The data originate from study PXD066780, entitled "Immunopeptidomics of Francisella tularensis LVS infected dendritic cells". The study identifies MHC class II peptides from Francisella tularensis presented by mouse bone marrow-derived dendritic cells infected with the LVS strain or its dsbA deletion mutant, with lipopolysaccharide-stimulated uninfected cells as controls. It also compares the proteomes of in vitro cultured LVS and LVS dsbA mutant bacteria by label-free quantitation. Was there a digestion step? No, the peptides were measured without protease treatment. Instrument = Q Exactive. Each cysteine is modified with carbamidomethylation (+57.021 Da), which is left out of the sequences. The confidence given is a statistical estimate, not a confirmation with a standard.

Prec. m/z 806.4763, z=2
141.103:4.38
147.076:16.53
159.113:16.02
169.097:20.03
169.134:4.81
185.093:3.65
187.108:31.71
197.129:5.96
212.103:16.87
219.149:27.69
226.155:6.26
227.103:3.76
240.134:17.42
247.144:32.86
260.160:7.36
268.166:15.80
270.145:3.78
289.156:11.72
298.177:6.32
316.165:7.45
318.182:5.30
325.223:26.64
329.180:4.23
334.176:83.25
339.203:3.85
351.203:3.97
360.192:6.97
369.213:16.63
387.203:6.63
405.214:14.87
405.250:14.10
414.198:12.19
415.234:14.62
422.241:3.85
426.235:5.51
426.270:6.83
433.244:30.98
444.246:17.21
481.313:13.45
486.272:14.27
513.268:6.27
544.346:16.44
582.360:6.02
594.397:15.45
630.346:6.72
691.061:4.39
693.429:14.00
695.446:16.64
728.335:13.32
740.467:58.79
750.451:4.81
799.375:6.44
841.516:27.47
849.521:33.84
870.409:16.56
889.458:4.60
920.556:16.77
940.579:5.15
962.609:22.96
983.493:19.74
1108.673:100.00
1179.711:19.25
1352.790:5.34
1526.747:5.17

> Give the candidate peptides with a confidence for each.
- SVFVAPAVTPVKGVLQ, probability 0.99

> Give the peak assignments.
y1+ at 147.076, y2+ at 260.160, y5+ at 544.346, y7+ at 740.467, y8+ at 841.516, y9+ at 940.579, y11+ at 1108.673, y12+ at 1179.711, b2+ at 187.108, b3+ at 334.176, b4+ at 433.244, b14+ at 1352.790, b2-H2O+ at 169.097, b3-H2O+ at 316.165, b4-H2O+ at 415.234, b5-H2O+ at 486.272, a2+ at 159.113, a4+ at 405.250, int PV-CO at 169.134, int PV at 197.129, int VF-CO at 219.149, int APA at 240.134, int VF at 247.144, int VAP at 268.166, int VTP at 298.177, int FVA at 318.182, int PVK at 325.223, int VAPA at 339.203, int PAVT at 369.213, int TPVK at 426.270, int PVKGV at 481.313, int PVKGVL at 594.397

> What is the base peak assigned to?
The peak at m/z 1108.673 is assigned to y11+, which represents the last 11 residues (PAVTPVKGVLQ), charge 1+.